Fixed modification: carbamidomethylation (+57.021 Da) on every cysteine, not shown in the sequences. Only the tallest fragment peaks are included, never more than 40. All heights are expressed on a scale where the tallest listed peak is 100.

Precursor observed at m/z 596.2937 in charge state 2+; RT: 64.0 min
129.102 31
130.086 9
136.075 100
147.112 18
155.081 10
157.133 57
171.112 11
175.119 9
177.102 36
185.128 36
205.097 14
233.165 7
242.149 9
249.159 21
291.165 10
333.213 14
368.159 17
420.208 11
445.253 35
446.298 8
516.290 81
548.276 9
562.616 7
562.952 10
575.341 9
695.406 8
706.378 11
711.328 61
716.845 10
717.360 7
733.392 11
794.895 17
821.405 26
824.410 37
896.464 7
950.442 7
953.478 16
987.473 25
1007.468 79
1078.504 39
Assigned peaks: 147.112 [y1], 333.213 [y3], 446.298 [y4], 575.341 [y5], 706.378 [y6], 821.405 [y7], 950.442 [y8], 1007.468 [y9], 1078.504 [y10], 185.128 [b2], 242.149 [b3], 129.102 [y1-H2O], 130.086 [y1-NH3], 157.133 [a2]
Proposed peptides:
1. LAGEDMEISVK 90%
Modified residues: none
Chemical formula: C50H86N12O19S
Calculated monoisotopic mass: 1190.5853 Da
Explained intensity: 38%
Cleavages seen: 9 of 10
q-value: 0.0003
Probably mixed in: GFYIYQEGSK (2+, m/z 596.28): 205.097 [b2], 291.165 [y3], 368.159 [b3], 420.208 [y4], 711.328 [y6], 824.410 [y7], 987.473 [y8]

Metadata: The sample derives from Cricetulus griseus. Sample details: strain: CHO-K1 (monoclonal antibody producing); material: cells; medium: SFM-II; treatment: temperature shift to 31 °C. Digestion protease: trypsin. The measurements used Orbitrap Eclipse as the mass spectrometer and HCD for fragmentation.